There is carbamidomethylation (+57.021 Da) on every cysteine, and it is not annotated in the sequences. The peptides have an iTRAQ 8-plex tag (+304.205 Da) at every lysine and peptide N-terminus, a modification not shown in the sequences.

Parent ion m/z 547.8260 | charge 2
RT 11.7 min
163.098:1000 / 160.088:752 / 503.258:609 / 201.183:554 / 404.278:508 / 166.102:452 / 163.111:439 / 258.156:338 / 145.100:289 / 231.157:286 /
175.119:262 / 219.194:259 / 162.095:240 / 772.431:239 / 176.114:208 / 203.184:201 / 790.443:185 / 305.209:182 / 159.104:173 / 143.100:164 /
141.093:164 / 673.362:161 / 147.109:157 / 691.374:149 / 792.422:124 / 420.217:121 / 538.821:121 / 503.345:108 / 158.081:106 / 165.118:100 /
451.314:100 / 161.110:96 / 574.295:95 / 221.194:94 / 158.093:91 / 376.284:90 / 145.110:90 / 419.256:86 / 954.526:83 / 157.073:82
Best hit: VVATSGTR
Probability: 98%
Other contenders: none found
Mods: only the fixed ones
Elemental formula: C39[13C]7H83N14[15N]O15
Calculated mass: 1093.6398 Da
Mass error: -2.2 ppm
Share of listed intensity explained: 30%
Bonds covered: 4 of 7
Source protein: Carbamoyl phosphate synthase large chain (pyrA, B0JWX7)
Protein's organism: Microcystis aeruginosa
Residues the ladder does not order: A3-T4, S5-T7
Assignments:
163.098:1000 "unknown" / 160.088:752 "unknown" / 503.258:609 "y5-H2O" / 201.183:554 "unknown" / 404.278:508 "b1" / 166.102:452 "unknown" / 163.111:439 "unknown" / 258.156:338 "y2-H2O" / 145.100:289 "unknown" / 231.157:286 "unknown" /
175.119:262 "y1" / 219.194:259 "unknown" / 162.095:240 "unknown" / 772.431:239 "unknown" / 176.114:208 "unknown" / 203.184:201 "unknown" / 790.443:185 "unknown" / 305.209:182 "whole tag" / 159.104:173 "unknown" / 143.100:164 "unknown" /
141.093:164 "unknown" / 673.362:161 "y7-H2O" / 147.109:157 "unknown" / 691.374:149 "y7" / 792.422:124 "unknown" / 420.217:121 "y4" / 538.821:121 "p-H2O^2" / 503.345:108 "b2" / 158.081:106 "unknown" / 165.118:100 "unknown" /
451.314:100 "unknown" / 161.110:96 "unknown" / 574.295:95 "y6-H2O" / 221.194:94 "unknown" / 158.093:91 "y1-NH3" / 376.284:90 "a1" / 145.110:90 "unknown" / 419.256:86 "unknown" / 954.526:83 "unknown" / 157.073:82 "unknown"

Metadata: Sample from Microcystis aeruginosa. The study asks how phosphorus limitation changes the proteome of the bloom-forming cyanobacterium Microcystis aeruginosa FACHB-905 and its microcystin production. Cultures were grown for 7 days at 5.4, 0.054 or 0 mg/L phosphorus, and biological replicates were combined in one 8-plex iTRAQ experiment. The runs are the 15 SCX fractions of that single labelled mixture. The sample: strain: FACHB-905; material: cells; medium: BG-11 with varied phosphorus; time: 7 days; mixed conditions: phosphorus 5.4 mg/L (2 replicates), 0.054 mg/L (3 replicates), 0 mg/L (3 replicates); fraction: SCX fraction 5. Peptides were produced with trypsin as the protease. How were the spectra acquired? On Q Exactive HF, using HCD.